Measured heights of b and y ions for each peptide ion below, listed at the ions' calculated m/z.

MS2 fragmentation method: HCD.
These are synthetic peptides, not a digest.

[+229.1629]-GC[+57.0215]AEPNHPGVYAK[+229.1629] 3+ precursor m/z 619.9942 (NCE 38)
287.192=2 (b1)
305.692=2 (y3^2)
376.276=34 (y1)
432.263=28 (y6^2)
447.222=7 (b2)
447.313=53 (y2)
498.232=22 (b7^2)
500.793=4 (y7^2)
518.259=18 (b3)
546.758=3 (b8^2)
575.269=9 (b9^2)
606.340=6 (y9^2)
610.376=71 (y3)
624.803=7 (b10^2)
647.302=88 (b4)
706.380=2 (y11^2)
709.445=18 (y4)
744.355=6 (b5)
766.466=46 (y5)
786.396=2 (y12^2)
858.398=100 (b6)
863.519=99 (y6)
995.457=21 (b7)

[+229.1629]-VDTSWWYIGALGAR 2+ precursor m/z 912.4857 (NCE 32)
175.119=38 (y1)
246.156=3 (y2)
303.178=9 (y3)
329.239=44 (b1)
416.262=6 (y4)
444.266=100 (b2)
487.299=5 (y5)
544.320=26 (y6)
545.313=25 (b3)
632.345=27 (b4)
657.404=15 (y7)
818.425=32 (b5)
820.468=23 (y8)
1004.504=30 (b6)
1006.547=27 (y9)
1167.567=25 (b7)
1192.626=16 (y10)
1279.658=15 (y11)
1280.651=24 (b8)
1337.673=7 (b9)
1380.706=41 (y12)
1408.710=9 (b10)
1495.733=30 (y13)
1521.794=4 (b11)
1578.815=2 (b12)
1649.853=6 (b13)

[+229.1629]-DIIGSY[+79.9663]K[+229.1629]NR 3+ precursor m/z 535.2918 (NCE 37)
175.119=81 (y1)
289.162=11 (y2)
323.714=6 (y3^2)
345.197=79 (b1)
445.228=5 (y4^2)
458.281=88 (b2)
488.744=7 (y5^2)
517.255=44 (y6^2)
571.365=50 (b3)
573.797=28 (y7^2)
628.387=28 (b4)
630.339=57 (y8^2)
658.357=25 (b7^2)
715.378=100 (b8^2)
1033.503=11 (y6)

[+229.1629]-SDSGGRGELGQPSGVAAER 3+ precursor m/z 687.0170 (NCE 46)
175.119=100 (y1)
304.162=9 (y2)
317.202=14 (b1)
375.199=8 (y3)
393.709=4 (y8^2)
395.206=9 (b6^2)
432.229=46 (b2)
446.236=18 (y4)
488.238=14 (b8^2)
519.261=10 (b3)
544.780=10 (b9^2)
573.291=21 (b10^2)
576.283=16 (b4)
602.326=15 (y6)
633.304=18 (b5)
637.320=45 (b11^2)
689.358=23 (y7)
729.363=14 (b13^2)
757.873=39 (b14^2)
786.410=67 (y8)
807.408=7 (b15^2)
814.411=28 (y17^2)
914.469=5 (y9)
971.490=16 (y10)
1084.575=12 (y11)

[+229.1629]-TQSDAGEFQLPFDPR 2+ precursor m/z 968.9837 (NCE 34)
175.119=7 (y1)
272.172=100 (y2)
331.218=2 (b1)
459.276=2 (b2)
546.308=1 (b3)
631.320=1 (y5)
661.335=7 (b4)
732.373=2 (b5)
789.394=1 (b6)
918.437=4 (b7)
1065.505=2 (b8)
1193.564=4 (b9)
1306.648=3 (b10)
1665.796=2 (b13)

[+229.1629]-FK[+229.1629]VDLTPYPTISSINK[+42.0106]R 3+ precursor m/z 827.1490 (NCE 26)
175.119=3 (y1)
417.286=3 (b3^2)
474.800=84 (b4^2)
529.304=31 (y9^2)
531.342=15 (b5^2)
572.352=3 (y4)
581.865=100 (b6^2)
610.835=3 (y10^2)
630.392=9 (b7^2)
659.362=26 (y11^2)
709.886=6 (y12^2)
711.924=77 (b8^2)
746.416=16 (y6)
810.974=11 (b10^2)
859.500=9 (y7)
867.516=4 (b11^2)
911.032=4 (b12^2)
948.592=3 (b4)
960.547=7 (y8)
1057.600=60 (y9)
1153.164=3 (b16^2)
1162.724=28 (b6)
1317.716=26 (y11)
1422.840=4 (b8)
1531.848=9 (y13)

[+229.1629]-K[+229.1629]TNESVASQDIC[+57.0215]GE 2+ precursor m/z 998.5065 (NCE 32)
148.060=1 (y1)
205.082=1 (y2)
365.113=25 (y3)
478.197=2 (y4)
587.428=6 (b1)
594.853=20 (b7^2)
638.369=10 (b8^2)
702.398=8 (b9^2)
759.912=100 (b10^2)
816.454=13 (b11^2)
896.469=4 (b12^2)
924.980=2 (b13^2)
931.561=4 (b4)
1018.593=6 (b5)
1117.662=8 (b6)
1188.699=7 (b7)
1275.731=3 (b8)
1403.789=2 (b9)
1518.816=5 (b10)
1631.901=1 (b11)

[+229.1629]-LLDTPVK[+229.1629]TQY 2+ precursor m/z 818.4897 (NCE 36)
343.254=43 (b1)
456.338=19 (b2)
571.365=100 (b3)
613.400=17 (b7^2)
663.924=11 (b8^2)
672.413=25 (b4)
727.953=12 (b9^2)
768.445=20 (y4)
769.466=10 (b5)
867.514=4 (y5)
868.534=13 (b6)
964.567=35 (y6)
1065.614=30 (y7)
1180.641=11 (y8)
1293.725=12 (y9)

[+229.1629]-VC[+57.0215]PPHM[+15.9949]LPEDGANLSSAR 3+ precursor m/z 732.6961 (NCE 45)
175.119=14 (y1)
246.156=2 (y2)
329.239=16 (b1)
333.188=2 (y3)
410.720=13 (b5^2)
420.220=3 (y4)
484.238=1 (b6^2)
489.269=100 (b2)
533.304=2 (y5)
586.322=7 (b3)
647.347=2 (y6)
683.375=2 (b4)
718.384=1 (y7)
775.406=19 (y8)
820.434=3 (b5)
890.433=5 (y9)
1019.475=2 (y10)
1116.528=7 (y11)
1229.612=1 (y12)

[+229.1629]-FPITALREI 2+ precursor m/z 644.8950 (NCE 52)
132.102=6 (y1)
261.145=1 (y2)
377.239=100 (b1)
417.246=9 (y3)
474.291=17 (b2)
530.330=4 (y4)
587.375=21 (b3)
601.367=4 (y5)
688.423=19 (b4)
702.414=8 (y6)
759.460=4 (b5)
815.499=2 (y7)
912.551=6 (y8)

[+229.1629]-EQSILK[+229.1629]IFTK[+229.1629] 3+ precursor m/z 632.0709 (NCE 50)
359.213=63 (b1)
376.276=33 (y1)
477.323=32 (y2)
487.271=55 (b2)
547.871=1 (y5^2)
574.303=100 (b3)
579.368=13 (b6^2)
604.413=1 (y6^2)
624.392=33 (y3)
635.910=3 (b7^2)
687.387=58 (b4)
709.445=1 (b8^2)
737.476=18 (y4)
800.472=37 (b5)
1094.734=1 (y5)
1207.818=1 (y6)

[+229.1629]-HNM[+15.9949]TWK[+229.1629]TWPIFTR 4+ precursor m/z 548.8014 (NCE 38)
175.119=12 (y1)
184.118=1 (b1^2)
241.140=27 (b2^2)
268.663=6 (y4^2)
276.167=3 (y2)
314.657=26 (b3^2)
317.190=11 (y5^2)
365.181=12 (b4^2)
367.229=21 (b1)
410.229=4 (y6^2)
423.235=23 (y3)
424.902=13 (b6^3)
458.221=1 (b5^2)
458.585=5 (b7^3)
481.272=16 (b2)
536.319=16 (y4)
633.372=100 (y5)
636.850=9 (b6^2)
639.382=19 (y8^2)
687.374=7 (b7^2)
729.355=6 (b4)
732.422=13 (y9^2)
780.413=2 (b8^2)
782.945=8 (y10^2)
819.451=6 (y6)
920.499=6 (y7)